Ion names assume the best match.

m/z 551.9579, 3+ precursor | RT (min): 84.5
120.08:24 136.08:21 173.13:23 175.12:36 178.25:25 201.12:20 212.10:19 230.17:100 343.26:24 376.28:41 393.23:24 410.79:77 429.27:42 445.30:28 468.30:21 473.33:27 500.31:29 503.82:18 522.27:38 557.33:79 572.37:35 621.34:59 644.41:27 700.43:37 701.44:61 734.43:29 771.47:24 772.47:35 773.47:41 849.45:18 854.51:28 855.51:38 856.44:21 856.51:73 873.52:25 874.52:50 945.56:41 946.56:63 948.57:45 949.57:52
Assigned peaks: 230.17 (tag ion), 557.33 (b4), 621.34 (y5), 429.27 (b2), 522.27 (y4), 175.12 (y1), 500.31 (b3), 734.43 (y6), 120.08 (imm(F)), 393.23 (y3), 856.44 (b7-CH4SO), 849.45 (y7)
Ranked matches:
1) [TMT6plex]-AQAGM[Oxidation]TDIVEAFR, probability 0.99
Mods: a TMT 6/10/11-plex tag on the N-terminus and oxidation on M5; Elemental formula: C68[13C]4H117N18[15N]O23S; Calculated mass: 1652.8395 Da; Mass error: +7.5 ppm; Backbone bonds with an ion: 9 of 12; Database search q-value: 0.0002; Source protein: Peptide chain release factor 1 (prfA, B8FZ76); Residues: 37-49; Species: Desulfitobacterium hafniense; Observed mass: 1652.852 Da

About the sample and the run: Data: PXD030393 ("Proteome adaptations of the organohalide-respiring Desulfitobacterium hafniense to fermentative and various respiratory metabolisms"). The analysed material came from Desulfitobacterium hafniense DCB-2. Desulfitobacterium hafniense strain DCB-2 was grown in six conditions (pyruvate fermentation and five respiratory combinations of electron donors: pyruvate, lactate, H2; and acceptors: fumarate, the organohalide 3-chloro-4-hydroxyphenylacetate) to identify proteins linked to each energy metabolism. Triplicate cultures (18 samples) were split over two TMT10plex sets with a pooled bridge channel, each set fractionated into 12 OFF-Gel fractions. Sample conditions: strain: DCB-2; material: cells; extract: OFF-Gel peptide fraction; fraction: 02. Protein digestion was performed with trypsin. Acquired on Orbitrap Fusion Lumos with HCD.